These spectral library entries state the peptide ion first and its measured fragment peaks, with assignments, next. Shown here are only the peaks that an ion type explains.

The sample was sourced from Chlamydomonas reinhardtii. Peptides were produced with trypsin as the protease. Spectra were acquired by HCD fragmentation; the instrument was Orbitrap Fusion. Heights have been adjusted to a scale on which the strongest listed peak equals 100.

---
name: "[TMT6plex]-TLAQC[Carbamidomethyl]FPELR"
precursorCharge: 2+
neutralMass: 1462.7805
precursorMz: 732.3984
mz: [120.081, 175.119, 230.171, 243.134, 288.203, 502.234, 510.747, 723.403, 950.500, 1002.479, 1003.463, 1020.487, 1133.570, 1176.589]
intensity: [1, 4, 5, 47, 2, 4, 10, 1, 2, 2, 6, 100, 3, 1]
assignment: ["imm(F)", "y1", "whole tag", "int. EL", "y2", "y8-NH3^2", "y8^2", "precursor-H2O^2", "b6", "y8-H2O", "y8-NH3", "y8", "y9", "b8"]
Conf.: very likely, 85%

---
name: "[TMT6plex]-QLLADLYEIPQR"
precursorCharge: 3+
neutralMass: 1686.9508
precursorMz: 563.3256
mz: [136.076, 175.119, 187.072, 200.619, 226.119, 230.171, 249.159, 265.119, 277.155, 286.152, 293.113, 300.154, 303.177, 330.235, 358.229, 382.219, 383.204, 400.231, 406.198, 443.321, 471.313, 496.293, 513.315, 556.403, 584.398, 624.348, 642.358, 655.435, 770.462, 787.408, 788.400, 805.422, 855.549, 883.547, 918.504, 1033.531, 1046.611, 1104.573, 1175.650]
intensity: [33, 8, 3, 5, 3, 2, 3, 4, 1, 2, 8, 2, 2, 1, 11, 1, 12, 46, 1, 1, 27, 1, 29, 2, 22, 4, 45, 11, 100, 1, 1, 41, 3, 37, 5, 5, 5, 3, 8]
assignment: ["imm(Y)", "y1", "int. AD", "y3^2", "int. PQ", "whole tag", "int. LY-CO", "int. YE-CO", "int. LY", "y2-NH3", "int. YE", "int. LAD", "y2", "a1", "b1", "y3-H2O", "y3-NH3", "y3", "int. LYE", "a2", "b2", "y4-NH3", "y4", "a3", "b3", "y5-H2O", "y5", "b4", "b5", "y6-H2O", "y6-NH3", "y6", "a6", "b6", "y7", "y8", "b7", "y9", "b8"]
Conf.: near certain, 99%

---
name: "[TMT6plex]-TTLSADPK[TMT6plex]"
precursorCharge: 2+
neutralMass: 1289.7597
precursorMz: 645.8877
mz: [230.171, 303.223, 331.218, 376.276, 432.266, 473.329, 517.357, 545.351, 588.351, 632.383, 636.884, 659.391, 703.419, 800.439, 818.448, 859.503, 960.559]
intensity: [14, 2, 6, 5, 6, 100, 2, 6, 2, 6, 6, 2, 4, 2, 81, 3, 3]
assignment: ["whole tag", "a1", "b1", "y1", "b2", "y2", "a3", "b3", "y3", "b4", "precursor-H2O^2", "y4", "b5", "b6-H2O", "b6", "y6", "y7"]
Conf.: near certain, 99%